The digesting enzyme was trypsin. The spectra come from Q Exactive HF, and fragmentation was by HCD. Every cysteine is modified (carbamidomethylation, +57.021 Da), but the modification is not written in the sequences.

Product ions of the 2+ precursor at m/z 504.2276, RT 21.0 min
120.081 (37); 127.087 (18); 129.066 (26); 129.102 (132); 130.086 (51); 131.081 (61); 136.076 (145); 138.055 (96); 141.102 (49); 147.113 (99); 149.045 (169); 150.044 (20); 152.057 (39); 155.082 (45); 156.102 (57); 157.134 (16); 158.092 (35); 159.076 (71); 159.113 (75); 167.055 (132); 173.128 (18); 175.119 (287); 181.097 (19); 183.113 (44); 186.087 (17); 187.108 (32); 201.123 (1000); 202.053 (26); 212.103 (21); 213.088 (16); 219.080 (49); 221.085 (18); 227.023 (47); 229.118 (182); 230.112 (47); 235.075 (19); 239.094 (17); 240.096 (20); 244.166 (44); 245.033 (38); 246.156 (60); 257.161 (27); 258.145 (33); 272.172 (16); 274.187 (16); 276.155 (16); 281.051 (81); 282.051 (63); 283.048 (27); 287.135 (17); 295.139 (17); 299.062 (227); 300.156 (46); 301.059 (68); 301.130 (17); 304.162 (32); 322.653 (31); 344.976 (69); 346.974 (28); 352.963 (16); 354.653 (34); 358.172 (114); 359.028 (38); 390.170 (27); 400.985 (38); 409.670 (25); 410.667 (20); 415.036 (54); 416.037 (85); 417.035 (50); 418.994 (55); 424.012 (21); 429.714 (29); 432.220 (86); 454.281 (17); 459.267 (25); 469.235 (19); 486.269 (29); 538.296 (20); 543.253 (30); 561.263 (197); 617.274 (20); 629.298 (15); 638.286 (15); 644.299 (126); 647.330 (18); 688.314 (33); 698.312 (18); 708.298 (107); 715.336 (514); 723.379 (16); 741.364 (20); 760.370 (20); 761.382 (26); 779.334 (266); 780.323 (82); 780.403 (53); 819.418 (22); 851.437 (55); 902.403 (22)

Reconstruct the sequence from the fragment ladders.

A precursor at m/z 504.2276 with charge 2+ means a neutral mass of 1006.441 Da.

From the C-terminus, the y series, with water plus one proton (19.018) as its origin:
y1 175.119: +156.101 = R
y2 304.162: +129.043 = E
y3 432.220: +128.058 = Q
y4 561.263: +129.043 = E
y5 708.298: +147.035 = M(+15.99)
y6 779.334: +71.036 = A
Remainder from the last y ion to MH+: 228.11 = a mass that would fit D + L/I, or E + V

b series (read from the N-terminus; start 1.007, a proton):
b2 229.118: +228.111 = a mass that would fit D + L/I, or E + V, or M + P
b3 300.156: +71.038 = A

These steps get as far as [228.111 Da]AM(+15.99)EQER, leaving the gaps open.

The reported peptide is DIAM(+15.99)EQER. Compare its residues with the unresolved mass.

Gap 228.111 -> DI (228.111)
Total: 1006.439 Da calculated, 1006.441 Da from the precursor.

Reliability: 0.99
Annotation: 201.12 = a2; 715.34 = y6-CH4SO; 175.12 = y1; 779.33 = y6; 561.26 = y4; 229.12 = b2; 644.30 = y5-CH4SO; 358.17 = y6-CH4SO++; 708.30 = y5; 432.22 = y3; 300.16 = b3; 158.09 = y1-NH3; 354.65 = y5++; 304.16 = y2; 322.65 = y5-CH4SO++; 543.25 = y4-H2O; 390.17 = y6++; 287.14 = y2-NH3